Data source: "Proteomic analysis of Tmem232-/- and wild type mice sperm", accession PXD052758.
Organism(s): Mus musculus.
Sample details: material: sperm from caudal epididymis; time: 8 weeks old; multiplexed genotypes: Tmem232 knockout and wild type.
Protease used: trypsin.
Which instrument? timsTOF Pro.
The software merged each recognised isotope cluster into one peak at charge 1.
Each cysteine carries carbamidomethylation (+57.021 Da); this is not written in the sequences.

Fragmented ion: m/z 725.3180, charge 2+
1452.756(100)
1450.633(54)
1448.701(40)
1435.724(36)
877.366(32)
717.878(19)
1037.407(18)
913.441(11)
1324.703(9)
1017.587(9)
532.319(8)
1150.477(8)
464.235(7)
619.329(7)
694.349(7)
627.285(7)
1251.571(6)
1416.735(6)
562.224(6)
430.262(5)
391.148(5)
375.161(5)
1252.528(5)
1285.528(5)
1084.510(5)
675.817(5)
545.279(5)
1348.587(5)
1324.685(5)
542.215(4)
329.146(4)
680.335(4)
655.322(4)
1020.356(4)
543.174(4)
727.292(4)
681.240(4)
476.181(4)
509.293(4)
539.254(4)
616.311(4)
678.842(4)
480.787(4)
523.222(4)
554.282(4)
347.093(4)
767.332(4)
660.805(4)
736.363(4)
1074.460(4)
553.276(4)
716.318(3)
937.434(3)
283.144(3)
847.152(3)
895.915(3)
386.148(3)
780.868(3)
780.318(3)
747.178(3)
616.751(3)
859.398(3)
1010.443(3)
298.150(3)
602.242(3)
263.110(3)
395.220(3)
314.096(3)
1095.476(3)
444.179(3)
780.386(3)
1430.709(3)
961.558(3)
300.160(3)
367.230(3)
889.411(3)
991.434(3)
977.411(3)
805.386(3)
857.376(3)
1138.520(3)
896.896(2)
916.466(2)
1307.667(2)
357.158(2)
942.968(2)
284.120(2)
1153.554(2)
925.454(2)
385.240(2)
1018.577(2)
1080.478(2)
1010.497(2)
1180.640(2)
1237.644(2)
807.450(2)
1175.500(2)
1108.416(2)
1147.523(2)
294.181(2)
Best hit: TPTLCPQSCEEK
Match probability: 0.90
Bonds covered: 5 of 11
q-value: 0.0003
Organism: Mus musculus
Neutral mass: 1448.621 Da
Residues the ladder does not order: P2-T3, Q7-K12
Fragment ions:
780.318	y6
877.366	y7 +P
1037.407	y8 +C
1150.477	y9 +L
1348.587	y11 +PT
300.160	b3 +TPT
1020.356	y8-NH3
780.386	b7-H2O
1285.528	b11-H2O
716.318	precursor-H2O(2+)